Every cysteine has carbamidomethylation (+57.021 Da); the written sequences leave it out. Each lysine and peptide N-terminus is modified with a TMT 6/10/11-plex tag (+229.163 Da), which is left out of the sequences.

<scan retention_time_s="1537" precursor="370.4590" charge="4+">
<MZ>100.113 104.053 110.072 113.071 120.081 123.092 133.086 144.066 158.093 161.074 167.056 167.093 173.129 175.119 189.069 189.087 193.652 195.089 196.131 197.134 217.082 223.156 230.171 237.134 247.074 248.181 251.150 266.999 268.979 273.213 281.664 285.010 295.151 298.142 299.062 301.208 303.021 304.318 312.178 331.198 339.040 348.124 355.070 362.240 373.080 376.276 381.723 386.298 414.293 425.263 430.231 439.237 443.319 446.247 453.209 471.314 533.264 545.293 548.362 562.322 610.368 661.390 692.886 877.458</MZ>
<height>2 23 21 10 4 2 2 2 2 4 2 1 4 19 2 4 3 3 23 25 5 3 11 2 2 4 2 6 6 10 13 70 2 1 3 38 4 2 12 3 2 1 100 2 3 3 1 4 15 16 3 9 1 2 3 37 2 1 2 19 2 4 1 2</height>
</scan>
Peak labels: 175.119 -> y_1 +R, 312.178 -> y_2 +H, 425.263 -> y_3 +I, 562.322 -> y_4 +H, 281.664 -> y_4 2+, 661.390 -> y_5 +V, 331.198 -> y_5 2+, 381.723 -> y_6 2+ +T, 877.458 -> y_7 +D, 439.237 -> y_7 2+, 533.264 -> y_9 2+ +GM, 301.208 -> b_1 +A, 414.293 -> b_2 +L, 471.314 -> b_3 +G, 158.093 -> y_1-NH3, 295.151 -> y_2-NH3, 545.293 -> y_4-NH3, 430.231 -> y_7-H2O 2+, 273.213 -> a_1, 386.298 -> a_2, 443.319 -> a_3, 161.074 -> int(GM-CO), 189.069 -> int(GM), 189.087 -> int(DT-CO), 217.082 -> int(DT), 223.156 -> int(HI-CO), 237.134 -> int(VH), 247.074 -> int(MD), 251.150 -> int(HI), 348.124 -> int(MDT), 453.209 -> int(DTVH), 104.053 -> immonium M, 110.072 -> immonium H, 230.171 -> whole tag
Proposed sequence: ALGMDTVHIHR
How sure: near certain
Alternatives: none in contention
Error: +2.9 ppm
Matched intensity: 50%
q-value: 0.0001
From protein: 5-oxoprolinase (Oplah, P97608)
Neutral mass: 1477.807 Da
Residues the ladder does not order: none

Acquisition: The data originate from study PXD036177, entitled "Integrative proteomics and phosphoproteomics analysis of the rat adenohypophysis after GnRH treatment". Organism of origin: Rattus norvegicus. Experimental condition: material: adenohypophysis; multiplexed conditions: negative control and GnRH (gonadorelin) treated. The enzyme used for digestion was trypsin. Tandem mass spectra were obtained on Q Exactive HF by means of HCD fragmentation.